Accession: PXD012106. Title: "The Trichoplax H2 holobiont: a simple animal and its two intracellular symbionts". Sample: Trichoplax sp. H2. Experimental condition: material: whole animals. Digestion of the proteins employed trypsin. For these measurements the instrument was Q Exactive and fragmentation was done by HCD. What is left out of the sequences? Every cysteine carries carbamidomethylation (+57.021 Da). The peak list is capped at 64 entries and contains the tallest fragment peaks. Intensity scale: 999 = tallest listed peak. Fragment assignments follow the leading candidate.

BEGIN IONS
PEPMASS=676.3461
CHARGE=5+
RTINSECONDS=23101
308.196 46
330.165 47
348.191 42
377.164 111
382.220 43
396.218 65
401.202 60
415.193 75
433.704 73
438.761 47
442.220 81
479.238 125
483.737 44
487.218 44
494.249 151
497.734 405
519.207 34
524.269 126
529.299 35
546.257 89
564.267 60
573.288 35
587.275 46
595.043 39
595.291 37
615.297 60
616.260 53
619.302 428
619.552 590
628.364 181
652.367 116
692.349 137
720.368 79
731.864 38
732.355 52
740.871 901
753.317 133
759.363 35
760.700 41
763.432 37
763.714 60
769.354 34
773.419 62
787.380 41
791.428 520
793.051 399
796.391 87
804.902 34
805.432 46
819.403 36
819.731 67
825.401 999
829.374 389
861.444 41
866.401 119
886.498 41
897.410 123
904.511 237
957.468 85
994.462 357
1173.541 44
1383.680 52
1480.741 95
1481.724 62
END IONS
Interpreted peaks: 829.374 is y6 | 415.193 is y6^2 | 957.468 is y7 +K | 479.238 is y7^2 | 1173.541 is y9 +TD | 587.275 is y9^2 | 1383.680 is y11 +PL | 692.349 is y11^2 | 1480.741 is y12 +P | 740.871 is y12^2 | 494.249 is y12^3 | 804.902 is y13^2 +Q | 861.444 is y14^2 +L | 760.700 is y18^3 | 793.051 is y19^3 +P | 825.401 is y20^3 +P | 628.364 is b6 | 791.428 is b7 +Y | 396.218 is b7^2 | 904.511 is b8 +L | 731.864 is y12-H2O^2 | 732.355 is y12-NH3^2 | 796.391 is y13-NH3^2 | 773.419 is b7-H2O | 886.498 is b8-H2O | 763.432 is a7 | 308.196 is LPP internal | 330.165 is SEL internal | 348.191 is LAY internal | 401.202 is SELA internal | 487.218 is PPYE internal | 519.207 is PYEE internal | 524.269 is PPLTD internal | 616.260 is PPYEE internal | 652.367 is PPLTDK internal | 753.317 is PPYEEH internal | 769.354 is PYEEHL internal
Best candidate: VKSELAYLPPYEEHLQPPLTDKPCRPNW
Est. probability: 90%
Also possible: nothing close
Mods: only the fixed ones; Chemical formula: C155H233N39O44S; Mass error: +0.8 ppm; Cleavages seen: 12 of 27; Neutral mass: 3376.694 Da